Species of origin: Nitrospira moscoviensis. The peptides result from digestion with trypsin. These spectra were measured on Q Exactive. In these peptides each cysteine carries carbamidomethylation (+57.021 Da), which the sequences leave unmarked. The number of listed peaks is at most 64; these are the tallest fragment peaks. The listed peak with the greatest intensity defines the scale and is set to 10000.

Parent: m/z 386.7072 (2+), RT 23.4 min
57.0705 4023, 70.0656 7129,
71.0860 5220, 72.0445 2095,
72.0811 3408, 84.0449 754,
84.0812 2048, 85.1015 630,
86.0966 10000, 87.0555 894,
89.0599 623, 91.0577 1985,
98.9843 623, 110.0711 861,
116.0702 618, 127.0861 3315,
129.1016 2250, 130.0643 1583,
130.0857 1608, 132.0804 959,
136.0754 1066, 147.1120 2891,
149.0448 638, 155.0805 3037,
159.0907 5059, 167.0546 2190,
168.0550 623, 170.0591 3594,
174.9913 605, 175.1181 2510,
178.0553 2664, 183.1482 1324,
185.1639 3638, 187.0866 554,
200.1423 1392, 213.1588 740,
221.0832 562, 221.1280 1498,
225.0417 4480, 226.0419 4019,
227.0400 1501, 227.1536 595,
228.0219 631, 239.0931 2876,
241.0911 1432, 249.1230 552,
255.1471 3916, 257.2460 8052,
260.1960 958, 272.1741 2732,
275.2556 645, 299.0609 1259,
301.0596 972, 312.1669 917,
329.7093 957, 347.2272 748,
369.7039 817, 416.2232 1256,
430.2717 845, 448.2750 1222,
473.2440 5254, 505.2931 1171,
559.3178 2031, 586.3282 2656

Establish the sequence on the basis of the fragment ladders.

The neutral mass calculated from the precursor m/z 386.7072 and charge 2+ is 771.400 Da.

y series, reading in from the C-terminus, initial value water plus a proton (19.018):
y1 175.1181: +156.1003 = R
y2 272.1741: +97.0560 = P
y4 416.2232: +144.0491 = possibly G + S (order not shown)
y5 473.2440: +57.0208 = G
y6 586.3282: +113.0842 = L/I
Whole peptide (MH+) minus the last y ion: 186.08 = W

Together the steps give WLG[144.0491 Da]PR, with each open stretch written as its mass. L stands for leucine or isoleucine, which have the same mass.

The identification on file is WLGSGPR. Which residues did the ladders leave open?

144.0491: SG, 144.053 by calculation
The peptide's calculated mass is 771.403 Da.

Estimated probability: 0.99
Matched peaks: 70.0656 [imm. P], 86.0966 [imm. L/I], 159.0907 [imm. W], 175.1181 [y1+], 255.1471 [y2-NH3+], 272.1741 [y2+], 312.1669 [y3-NH3+], 416.2232 [y4+], 473.2440 [y5+], 586.3282 [y6+]